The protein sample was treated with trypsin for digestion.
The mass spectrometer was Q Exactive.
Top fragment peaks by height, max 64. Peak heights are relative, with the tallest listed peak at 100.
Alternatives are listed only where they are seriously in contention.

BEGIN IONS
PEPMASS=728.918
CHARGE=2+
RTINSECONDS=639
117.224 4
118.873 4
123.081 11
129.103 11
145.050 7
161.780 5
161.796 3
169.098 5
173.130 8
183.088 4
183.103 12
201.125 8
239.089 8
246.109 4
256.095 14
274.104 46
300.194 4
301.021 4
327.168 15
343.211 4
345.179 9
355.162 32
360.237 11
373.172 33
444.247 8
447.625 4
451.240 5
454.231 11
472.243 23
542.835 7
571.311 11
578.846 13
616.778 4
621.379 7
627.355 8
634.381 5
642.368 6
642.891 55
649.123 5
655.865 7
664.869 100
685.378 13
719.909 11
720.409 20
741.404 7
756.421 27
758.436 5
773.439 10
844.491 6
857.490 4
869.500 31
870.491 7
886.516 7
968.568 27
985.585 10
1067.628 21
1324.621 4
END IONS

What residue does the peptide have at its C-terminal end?
Lysine, i.e. K.

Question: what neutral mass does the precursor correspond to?
1455.821 Da, i.e. (m/z − 1.00728) × 2.

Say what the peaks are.
y3+ +RGK 360.237; y7+ 773.439; y8+ +I 886.516; y9+ +V 985.585; y10++ +V 542.835; y12++ +TV 642.891; b3+ +GDT 274.104; b4+ +V 373.172; b5+ +V 472.243; b6+ +V 571.311; b10+ 968.568; b12++ +ER 627.355; b13++ +G 655.865; y1-H2O+ 129.103; y3-NH3+ 343.211; y6-NH3+ 685.378; y7-NH3+ 756.421; y8-NH3+ 869.500; y10-NH3+ 1067.628; y12-NH3++ 634.381; b3-H2O+ 256.095; b4-H2O+ 355.162; b5-H2O+ 454.231; a3+ 246.109; a4+ 345.179; a5+ 444.247; precursor-H2O++ 719.909; precursor-NH3++ 720.409; internal TV-CO 173.130; internal TV 201.125; internal TVV 300.194

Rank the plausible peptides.
GDTVVVIAGRERGK
ID confidence: 99%

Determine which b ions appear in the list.
b3, b4, b5, b6, b10, b12 and b13.